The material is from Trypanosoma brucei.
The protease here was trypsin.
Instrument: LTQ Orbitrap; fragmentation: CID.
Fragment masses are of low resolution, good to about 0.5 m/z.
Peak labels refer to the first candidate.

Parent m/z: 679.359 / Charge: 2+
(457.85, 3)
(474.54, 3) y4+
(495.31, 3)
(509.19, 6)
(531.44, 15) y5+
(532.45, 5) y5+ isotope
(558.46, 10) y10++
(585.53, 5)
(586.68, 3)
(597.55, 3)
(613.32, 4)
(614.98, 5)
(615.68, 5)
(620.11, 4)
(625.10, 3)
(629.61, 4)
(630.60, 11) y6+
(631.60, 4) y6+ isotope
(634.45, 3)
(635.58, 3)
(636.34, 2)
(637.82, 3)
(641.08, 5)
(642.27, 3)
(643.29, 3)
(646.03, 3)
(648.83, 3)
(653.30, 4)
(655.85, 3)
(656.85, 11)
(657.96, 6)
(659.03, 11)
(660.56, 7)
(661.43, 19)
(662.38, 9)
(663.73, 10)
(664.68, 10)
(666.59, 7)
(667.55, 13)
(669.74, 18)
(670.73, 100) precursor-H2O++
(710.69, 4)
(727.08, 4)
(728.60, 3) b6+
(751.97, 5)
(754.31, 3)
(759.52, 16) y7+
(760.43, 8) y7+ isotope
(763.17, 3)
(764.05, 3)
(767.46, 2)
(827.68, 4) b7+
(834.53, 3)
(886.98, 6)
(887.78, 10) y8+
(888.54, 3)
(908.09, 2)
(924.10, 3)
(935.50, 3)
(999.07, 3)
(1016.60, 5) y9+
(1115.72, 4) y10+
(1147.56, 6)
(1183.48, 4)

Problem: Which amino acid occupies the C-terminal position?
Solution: R, arginine.

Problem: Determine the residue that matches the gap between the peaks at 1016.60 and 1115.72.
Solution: Gap: 99.12 | Match: valine (V) | Residue mass: 99.07

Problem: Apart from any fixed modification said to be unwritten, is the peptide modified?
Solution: None.

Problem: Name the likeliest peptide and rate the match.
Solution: EIVEKEVGNNAR
Estimated confidence: 0.99
Alternatives: nothing close

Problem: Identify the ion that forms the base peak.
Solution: At m/z 670.73: precursor-H2O++, corresponding to the whole peptide after loss of water.

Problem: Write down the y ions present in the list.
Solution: y4, y5, y6, y7, y8, y9 and y10.